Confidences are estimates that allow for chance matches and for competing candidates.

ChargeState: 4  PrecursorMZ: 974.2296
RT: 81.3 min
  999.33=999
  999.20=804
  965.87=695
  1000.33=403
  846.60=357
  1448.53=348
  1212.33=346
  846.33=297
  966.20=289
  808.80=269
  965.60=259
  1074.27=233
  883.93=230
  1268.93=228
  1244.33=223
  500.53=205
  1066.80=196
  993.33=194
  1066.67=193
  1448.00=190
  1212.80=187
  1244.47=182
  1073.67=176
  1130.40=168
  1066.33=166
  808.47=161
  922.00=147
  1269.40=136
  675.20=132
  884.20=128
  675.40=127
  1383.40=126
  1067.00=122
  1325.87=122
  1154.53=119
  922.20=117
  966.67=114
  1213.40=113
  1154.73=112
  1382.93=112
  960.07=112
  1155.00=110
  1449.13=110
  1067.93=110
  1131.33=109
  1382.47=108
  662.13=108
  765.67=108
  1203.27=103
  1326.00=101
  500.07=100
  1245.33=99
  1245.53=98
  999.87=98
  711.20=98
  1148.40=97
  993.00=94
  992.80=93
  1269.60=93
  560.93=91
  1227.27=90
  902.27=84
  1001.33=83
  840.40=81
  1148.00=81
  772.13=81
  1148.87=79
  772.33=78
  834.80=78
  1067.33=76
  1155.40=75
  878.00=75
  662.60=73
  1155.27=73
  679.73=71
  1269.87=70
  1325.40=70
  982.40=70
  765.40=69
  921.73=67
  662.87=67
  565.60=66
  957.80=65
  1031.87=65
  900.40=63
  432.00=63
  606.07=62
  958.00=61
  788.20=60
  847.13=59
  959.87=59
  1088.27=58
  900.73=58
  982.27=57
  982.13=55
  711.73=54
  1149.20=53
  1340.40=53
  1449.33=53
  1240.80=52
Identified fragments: 432.00 = y3, 675.20 = y5, 788.20 = y6, 902.27 = y7, 999.33 = y8, 1130.40 = y9, 565.60 = y9²⁺, 1244.33 = y10, 606.07 = b3, 772.33 = b8²⁺, 900.40 = b10²⁺, 993.00 = b12²⁺, 1066.67 = b13²⁺, 1148.40 = b14²⁺, 1212.33 = b15²⁺, 1268.93 = b16²⁺, 1325.87 = b17²⁺, 1382.47 = b18²⁺, 1448.53 = b19²⁺, 1340.40 = y11-NH3, 1131.33 = y9+i
What it could be:
1) (tmtpro)-ADN(deam)NFN(deam)K(tmtpro)EQQNAFYEILNMPNLNEEQR	25%
2) (tmtpro)-ADN(deam)N(deam)FNK(tmtpro)EQQNAFYEILNMPNLNEEQR	20%
3) (tmtpro)-ADNN(deam)FN(deam)K(tmtpro)EQQNAFYEILNMPNLNEEQR	10%
4) (tmtpro)-ADN(deam)NFNK(tmtpro)EQQ(deam)NAFYEILNMPNLNEEQR	5%

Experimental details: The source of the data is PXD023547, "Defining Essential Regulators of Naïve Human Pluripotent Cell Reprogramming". The sample was obtained from Homo sapiens. The sample: material: pluripotent stem cell chromatin; extract: anti-PCGF3+5 chromatin immunoprecipitation (RIME). For digestion, trypsin was used. MS instrument: Orbitrap Fusion Lumos | fragmentation: CID. Expect fragment mass errors of up to 0.5 m/z.